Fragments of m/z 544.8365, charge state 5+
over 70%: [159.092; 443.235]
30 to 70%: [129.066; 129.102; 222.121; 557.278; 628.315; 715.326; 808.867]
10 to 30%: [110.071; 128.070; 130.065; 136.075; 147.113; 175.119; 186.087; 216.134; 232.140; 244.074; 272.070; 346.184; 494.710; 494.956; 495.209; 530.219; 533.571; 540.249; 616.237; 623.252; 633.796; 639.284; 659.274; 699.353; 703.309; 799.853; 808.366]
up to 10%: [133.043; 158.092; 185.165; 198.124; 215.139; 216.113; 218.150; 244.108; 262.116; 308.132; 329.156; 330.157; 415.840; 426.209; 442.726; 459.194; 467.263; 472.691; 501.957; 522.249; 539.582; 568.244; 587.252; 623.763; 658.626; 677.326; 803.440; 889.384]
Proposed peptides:
1. QC(+57.02)SKEDGGGWWYNRC(+57.02)HAANPNGR - firm, 99%
Molecular formula: C113H162N40O36S2
Calculated monoisotopic mass: 2719.1517 Da
Matched intensity: 64%
Backbone bonds with an ion: 11 of 22
Organism: Homo sapiens
Marked peaks: 159.092 W immonium, 443.235 y(4), 628.315 y(6), 557.278 y(5), 715.326 y(12)++, 222.121 y(4)++, 808.867 y(13)++ 13C, 808.366 y(13)++, 175.119 y(1), 699.353 y(7), 110.071 H immonium, 540.249 y(5)-NH3, 346.184 y(3), 232.140 y(2), 136.075 Y immonium, 633.796 y(11)++, 272.070 b(2)-NH3, 216.134 internal SK, 639.284 y(16)+++, 799.853 y(13)-NH3++, 616.237 b(5)-NH3, 186.087 internal AN, 568.244 internal NRC(+57.02)H, 426.209 y(4)-NH3, 308.132 b(5)-H2O++, 158.092 y(1)-NH3, 133.043 C(cam) immonium, 216.113 internal GW-CO, 198.124 internal SK-H2O, 329.156 y(3)-NH3, 244.108 internal GW

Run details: The sample was taken from Homo sapiens. Experimental condition: clinical group: histologically normal; time: adult; material: gallbladder; extract: basic reversed-phase peptide fractionation; method: basic reversed-phase fractionation, LTQ Orbitrap Elite; fraction: 09. The protease here was trypsin. Spectra were acquired by HCD fragmentation.